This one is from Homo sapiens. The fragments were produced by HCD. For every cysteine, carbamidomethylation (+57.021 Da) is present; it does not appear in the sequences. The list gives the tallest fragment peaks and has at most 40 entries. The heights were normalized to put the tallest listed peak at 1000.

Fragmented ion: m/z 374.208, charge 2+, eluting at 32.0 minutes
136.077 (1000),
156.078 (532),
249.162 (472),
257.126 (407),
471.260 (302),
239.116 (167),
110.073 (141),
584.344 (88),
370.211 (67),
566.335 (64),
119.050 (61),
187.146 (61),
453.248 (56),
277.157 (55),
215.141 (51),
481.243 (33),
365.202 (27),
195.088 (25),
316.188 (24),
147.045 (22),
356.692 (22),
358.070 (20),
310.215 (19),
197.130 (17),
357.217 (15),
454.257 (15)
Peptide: YLTLTH
Estimated confidence: high, 99%
Precursor neutral mass: 746.401 Da; Order not fixed by the main ion series: none
What each peak is:
imm. H: 110.073
imm. Y: 136.077
y1: 156.078
int. LT-CO: 187.146
int. LT-H2O: 197.130
int. LT: 215.141
y2-H2O: 239.116
a2: 249.162
y2: 257.126
b2: 277.157
int. TLT: 316.188
precursor-H2O++: 365.202
y3: 370.211
y4-H2O: 453.248
y4: 471.260
y5-H2O: 566.335
y5: 584.344